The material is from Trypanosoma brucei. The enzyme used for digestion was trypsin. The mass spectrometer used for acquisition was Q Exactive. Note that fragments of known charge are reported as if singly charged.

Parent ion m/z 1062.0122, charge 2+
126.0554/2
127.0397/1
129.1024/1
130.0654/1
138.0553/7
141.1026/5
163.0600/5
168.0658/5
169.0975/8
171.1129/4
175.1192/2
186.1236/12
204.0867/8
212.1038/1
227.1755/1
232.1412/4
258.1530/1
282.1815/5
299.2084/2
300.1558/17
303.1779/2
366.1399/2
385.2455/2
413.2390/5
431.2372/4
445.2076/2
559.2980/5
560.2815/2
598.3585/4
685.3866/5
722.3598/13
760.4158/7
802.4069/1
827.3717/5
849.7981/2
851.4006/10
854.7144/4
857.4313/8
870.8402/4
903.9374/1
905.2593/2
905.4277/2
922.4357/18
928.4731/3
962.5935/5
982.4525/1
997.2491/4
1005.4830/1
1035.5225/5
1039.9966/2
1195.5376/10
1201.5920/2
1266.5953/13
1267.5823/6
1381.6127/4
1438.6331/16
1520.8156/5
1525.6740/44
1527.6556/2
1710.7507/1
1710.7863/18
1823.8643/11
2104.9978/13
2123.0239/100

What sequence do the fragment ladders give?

The precursor, m/z 1062.0122 with charge state 2+, has neutral mass 2122.010 Da.

y ladder (C-terminus first), start = water + proton (19.018):
y1 175.1192: +156.1014 = R
y2 232.1412: +57.0220 = G
y3 303.1779: +71.0367 = A
y4 431.2372: +128.0593 = Q
y5 559.2980: +128.0608 = Q
y6 722.3598: +163.0618 = Y
y7 851.4006: +129.0408 = E
y8 922.4357: +71.0351 = A
y9 1035.5225: +113.0868 = L/I
y10 1195.5376: +160.0151 = C(+57.02)
y(n) 1381.6127: +186.0751 = a gap that may be W, or A + D, or E + G (this step gives no order)
y(n) 1438.6331: +57.0204 = G
y(n) 1525.6740: +87.0409 = S
y(n) 1710.7863: +185.1123 = K(+57.02)
y(n) 1823.8643: +113.0780 = L/I
Beyond the last y ion, up to the whole peptide (MH+): 299.15 = a gap that may be L/I + W (this step gives no order)

Beginning at a proton (1.007), read the b ions from the N-terminus:
b2 171.1129: +170.1056 = a gap that may be A + V, or G + L/I (this step gives no order)
b3 300.1558: +129.0429 = E
b4 413.2390: +113.0832 = L/I
b5 598.3585: +185.1195 = K(+57.02)
b6 685.3866: +87.0281 = S
b8 857.4313: +172.0447 = a gap that may be D + G (this step gives no order)
b9 928.4731: +71.0418 = A
b11 1201.5920: +273.1189 = a gap that may be C(+57.02) + L/I, or S + W (this step gives no order)

Joining the ladders at b 857.4313 and y 1381.6127: 115.02 = D

So far the sequence reads [gap 170.1056]ELK(+57.02)SGDAC(+57.02)LAEYQQAGR, with masses in place of the unread parts. Any L could be I.

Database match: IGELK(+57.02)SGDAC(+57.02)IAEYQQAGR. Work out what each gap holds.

The gap of 170.1056 is IG, calculated 170.106.
Peptide mass: 2122.011 Da (calculated).

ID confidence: 0.90
Peaks accounted for:
171.1129 b2
175.1192 y1
232.1412 y2
299.2084 internal LK(+57.02)
300.1558 b3
303.1779 y3
385.2455 a4
413.2390 b4
431.2372 y4
445.2076 internal K(+57.02)SGD
559.2980 y5
598.3585 b5
685.3866 b6
722.3598 y6
851.4006 y7
857.4313 b8
903.9374 y16-NH3++
922.4357 y8
928.4731 b9
1005.4830 y18++
1035.5225 y9
1195.5376 y10
1201.5920 b11
1266.5953 y11
1381.6127 y12
1438.6331 y13
1525.6740 y14
1710.7863 y15
1823.8643 y16
2123.0239 p